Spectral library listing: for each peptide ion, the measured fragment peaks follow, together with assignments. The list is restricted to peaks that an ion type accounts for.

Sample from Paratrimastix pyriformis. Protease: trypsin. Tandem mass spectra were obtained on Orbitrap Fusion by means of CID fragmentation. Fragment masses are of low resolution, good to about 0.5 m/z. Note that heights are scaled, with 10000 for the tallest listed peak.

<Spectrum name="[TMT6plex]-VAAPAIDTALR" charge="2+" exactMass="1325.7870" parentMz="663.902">
<mz>271.23 288.22 301.34 329.31 342.27 359.36 372.44 400.44 442.29 460.29 461.38 471.28 472.16 575.33 639.35 640.47 654.98 752.50 759.44 856.58 867.53 868.70 927.58 928.62 950.60 968.53 998.68 1021.69 1039.72 1152.83</mz>
<y>272 166 1426 2742 209 120 389 3689 201 10000 538 5469 269 369 1416 209 1844 1147 238 6216 8281 458 2195 145 386 473 6187 226 1018 1207</y>
<assignment>"y2-NH3" "y2" "a1" "b1" "y3-NH3" "y3" "a2" "b2" "y4-H2O" "y4" "y4 isotope" "b3" "b3 isotope" "y5" "b5" "b5 isotope" "parent-H2O++" "b6" "y7" "y8" "b7" "b7 isotope" "y9" "y9 isotope" "b8-H2O" "b8" "y10" "b9-H2O" "b9" "b10"</assignment>
</Spectrum>
Match confidence: 99%

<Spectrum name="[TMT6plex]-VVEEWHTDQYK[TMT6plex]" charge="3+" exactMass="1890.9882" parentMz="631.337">
<mz>376.36 428.37 501.90 505.32 510.85 539.36 540.33 555.84 557.34 594.93 604.02 613.42 625.36 650.29 658.43 667.30 677.43 686.48 759.00 782.45 872.55 883.48 884.67 1009.60</mz>
<y>1726 249 1334 2747 1478 2218 269 2512 879 4048 6924 2932 10000 837 299 2598 2118 6392 1050 3323 2786 3789 376 412</y>
<assignment>"y1" "b2" "y6-H2O++" "b6++" "y6++" "y2" "y2 isotope" "b7++" "b3" "y7-H2O++" "y7++" "b8++" "parent-H2O+++" "y3-NH3" "a4" "y3" "b9++" "b4" "b10++" "y4" "b5" "y5" "y5 isotope" "b6"</assignment>
</Spectrum>
Match confidence: 99%

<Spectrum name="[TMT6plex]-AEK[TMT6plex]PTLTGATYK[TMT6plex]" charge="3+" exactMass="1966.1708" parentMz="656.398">
<mz>301.31 376.35 394.32 430.30 493.57 539.30 540.46 549.78 600.38 620.03 629.20 640.40 650.63 664.42 706.01 711.46 712.57 715.19 768.45 769.93 787.61 796.54 834.19 869.37 1180.75</mz>
<y>1216 3219 4996 2673 4187 3563 1303 7345 5582 1197 8530 5595 10000 1786 1671 2331 1379 5346 5075 4765 3277 1063 2289 6403 1061</y>
<assignment>"b1" "y1" "b3++" "b2" "b5++" "y2" "y2 isotope" "b6++" "b7++" "b8-H2O++" "b8++" "y3" "parent-H2O+++" "b9++" "b10-H2O++" "y4" "y4 isotope" "b10++" "y5" "y10++" "b3 or b11-H2O++" "b11++" "y11++" "y6" "y9"</assignment>
</Spectrum>
Match confidence: 99%

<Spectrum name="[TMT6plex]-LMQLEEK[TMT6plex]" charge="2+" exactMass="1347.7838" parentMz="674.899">
<mz>315.35 343.31 376.29 446.32 474.33 487.32 505.30 506.15 574.28 602.37 616.34 634.32 666.12 715.42 747.48 816.47 844.51 845.59 857.44 858.50 875.58 973.55 1006.68</mz>
<y>2076 4902 4939 749 4409 638 5527 362 817 6597 890 5669 7559 3650 5898 611 5591 533 1277 1389 3999 4299 10000</y>
<assignment>"a1" "b1" "y1" "a2" "b2" "y2-H2O" "y2" "y2 isotope" "a3" "b3" "y3-H2O" "y3" "parent-H2O++" "b4" "y4" "a5" "b5" "b5 isotope" "y5-H2O" "y5-NH3" "y5" "b6" "y6"</assignment>
</Spectrum>
Match confidence: 99%

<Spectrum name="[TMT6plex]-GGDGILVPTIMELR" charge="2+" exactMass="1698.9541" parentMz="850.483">
<mz>288.14 344.44 459.23 460.12 629.29 742.33 859.48 958.45 1071.66 1241.99 1338.80 1412.81</mz>
<y>347 321 6411 301 459 837 838 395 464 10000 312 435</y>
<assignment>"y2" "b2" "b3" "b3 isotope" "b5" "b6" "y7" "y8" "y9" "y11" "y12-H2O" "b12"</assignment>
</Spectrum>
Match confidence: 99%

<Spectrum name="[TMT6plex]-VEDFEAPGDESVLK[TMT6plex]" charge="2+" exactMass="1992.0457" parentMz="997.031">
<mz>458.31 573.41 804.66 849.43 920.51 987.96 1073.64 1144.75 1189.66 1273.70 1318.53 1420.92 1617.97</mz>
<y>2729 5644 3950 2496 10000 3909 6394 2294 4699 2498 2329 6357 2552</y>
<assignment>"b2" "b3" "y5" "b5" "b6" "parent-H2O++" "y8" "y9" "b9" "y10" "b10" "y11" "b13"</assignment>
</Spectrum>
Match confidence: 99%